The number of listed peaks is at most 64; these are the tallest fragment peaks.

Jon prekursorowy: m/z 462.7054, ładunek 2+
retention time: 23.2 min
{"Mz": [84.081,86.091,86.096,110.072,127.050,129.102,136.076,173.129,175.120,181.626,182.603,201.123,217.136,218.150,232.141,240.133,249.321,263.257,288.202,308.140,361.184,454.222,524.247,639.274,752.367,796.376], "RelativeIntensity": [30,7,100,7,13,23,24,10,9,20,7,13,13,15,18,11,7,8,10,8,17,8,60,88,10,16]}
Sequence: GDIDYEGR
Match confidence: confident, 99%
Modified residues: none | Elemental formula: C38H57N11O16 | Monoisotopic mass: 923.3985 Da | Intensity explained: 57% | Neutral mass: 923.396 Da | Cleavage: one end was not made by the enzyme | Order taken from the database: G1-I3
Ions assigned: imm(L/I) (86.10), imm(Y) (136.08), y1 (175.12), y2 (232.14), y3 (361.18), y4 (524.25), y5 (639.27)

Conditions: Derived from Arabidopsis thaliana. The sample: genotype: DCS1 overexpression (YFP tag); treatment: immunoprecipitation bait DCS1 (YFP tag). Proteolysis: trypsin. MS instrument: Orbitrap Fusion | fragmentation: HCD.